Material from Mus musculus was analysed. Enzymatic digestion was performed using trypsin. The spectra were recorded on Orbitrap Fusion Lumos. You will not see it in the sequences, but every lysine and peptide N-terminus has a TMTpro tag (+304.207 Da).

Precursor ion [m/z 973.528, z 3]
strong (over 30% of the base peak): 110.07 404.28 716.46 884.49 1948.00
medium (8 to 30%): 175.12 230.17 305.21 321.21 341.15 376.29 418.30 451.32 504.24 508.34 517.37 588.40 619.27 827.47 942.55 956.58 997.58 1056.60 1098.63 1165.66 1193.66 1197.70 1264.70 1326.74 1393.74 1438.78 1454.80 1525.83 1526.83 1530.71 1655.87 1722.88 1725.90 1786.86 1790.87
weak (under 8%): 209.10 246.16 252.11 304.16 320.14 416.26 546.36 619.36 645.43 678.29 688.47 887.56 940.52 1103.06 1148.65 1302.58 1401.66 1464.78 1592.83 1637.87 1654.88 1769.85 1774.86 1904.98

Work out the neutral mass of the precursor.
2917.562 Da, obtained as 3 × (m/z − 1.00728).

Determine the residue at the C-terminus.
Arginine, written R.

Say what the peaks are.
175.12: y1 +R; 246.16: y2 +A; 416.26: y4 +AV; 827.47: y8; 884.49: y9 +G; 997.58: y10 +I; 1098.63: y11 +T; 1197.70: y12 +V; 1326.74: y13 +E; 1454.80: y14 +Q; 1525.83: y15 +A; 1654.88: y16 +E; 1725.90: y17 +A; 404.28: b1 +V; 517.37: b2 +I; 588.40: b3 +A; 716.46: b4 +Q; 942.55: b6 +PE; 1056.60: b7 +N; 1193.66: b8 +H; 1264.70: b9 +A; 1393.74: b10 +E; 1464.78: b11 +A; 1592.83: b12 +Q; 1904.98: b15-NH3; 376.29: a1; 688.47: a4; 1165.66: a8; 209.10: int HA; 252.11: int NH; 341.15: int PEN; 678.29: int PENHAE; 110.07: immonium H; 305.21: tag ion

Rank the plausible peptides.
VIAQPENHAEAQEVTIGPQSVAVAR
Match confidence: 99%

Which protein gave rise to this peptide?
Nectin-2 (Nectin2, P32507), residues 149 to 173.

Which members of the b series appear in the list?
b1, b2, b3, b4, b6, b7, b8, b9, b10, b11 and b12.

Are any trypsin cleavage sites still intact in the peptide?
No.